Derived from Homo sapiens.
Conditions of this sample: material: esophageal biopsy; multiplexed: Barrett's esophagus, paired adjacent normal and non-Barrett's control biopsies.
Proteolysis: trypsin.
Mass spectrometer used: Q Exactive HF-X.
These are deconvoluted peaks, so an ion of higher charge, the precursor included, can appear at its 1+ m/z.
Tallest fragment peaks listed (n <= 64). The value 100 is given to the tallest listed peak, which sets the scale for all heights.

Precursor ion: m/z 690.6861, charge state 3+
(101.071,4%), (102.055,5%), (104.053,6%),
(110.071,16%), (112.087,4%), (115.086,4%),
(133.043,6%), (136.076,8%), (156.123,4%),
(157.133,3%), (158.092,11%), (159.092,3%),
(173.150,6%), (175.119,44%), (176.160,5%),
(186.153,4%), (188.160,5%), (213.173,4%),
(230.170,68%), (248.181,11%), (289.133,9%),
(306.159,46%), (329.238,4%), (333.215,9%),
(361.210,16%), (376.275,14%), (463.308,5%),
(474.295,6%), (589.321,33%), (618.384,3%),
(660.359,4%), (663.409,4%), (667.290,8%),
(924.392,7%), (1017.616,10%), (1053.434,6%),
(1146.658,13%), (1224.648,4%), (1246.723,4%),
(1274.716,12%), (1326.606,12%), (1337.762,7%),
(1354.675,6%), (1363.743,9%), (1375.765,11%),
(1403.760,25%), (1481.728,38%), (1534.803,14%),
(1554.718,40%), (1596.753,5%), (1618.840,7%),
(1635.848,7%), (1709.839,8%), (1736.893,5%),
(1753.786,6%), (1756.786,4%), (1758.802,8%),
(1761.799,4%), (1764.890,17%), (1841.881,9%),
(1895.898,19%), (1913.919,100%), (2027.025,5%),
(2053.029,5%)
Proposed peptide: (+229.16)-MLDAK(+229.16)EQEMTEMR
Conf.: 99%
Could also be: none in contention
Molecular formula: C80[13C]8H150N20[15N]2O28S3
Monoisotopic mass: 2069.0361 Da
Bonds covered: 12 of 12
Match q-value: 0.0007
From protein: Lamin-B2 (LMNB2, Q03252)
Protein positions: 352-364
Taxon: Homo sapiens
Order taken from the database: none
Assignments:
- imm(Q), 101.071
- imm(E), 102.055
- imm(M), 104.053
- imm(R-NH3), 112.087
- y1-NH3, 158.092
- y1, 175.119
- cleaved tag, 230.170
- y2-NH3, 289.133
- y2, 306.159
- a1, 333.215
- b1, 361.210
- b2, 474.295
- b3, 589.321
- b4, 660.359
- y5, 667.290
- y7, 924.392
- b5, 1017.616
- y8, 1053.434
- b6, 1146.658
- a7, 1246.723
- b7, 1274.716
- a8, 1375.765
- b8, 1403.760
- y10, 1481.728
- b9, 1534.803
- y11, 1596.753
- b10, 1635.848
- y12, 1709.839
- a11, 1736.893
- b11, 1764.890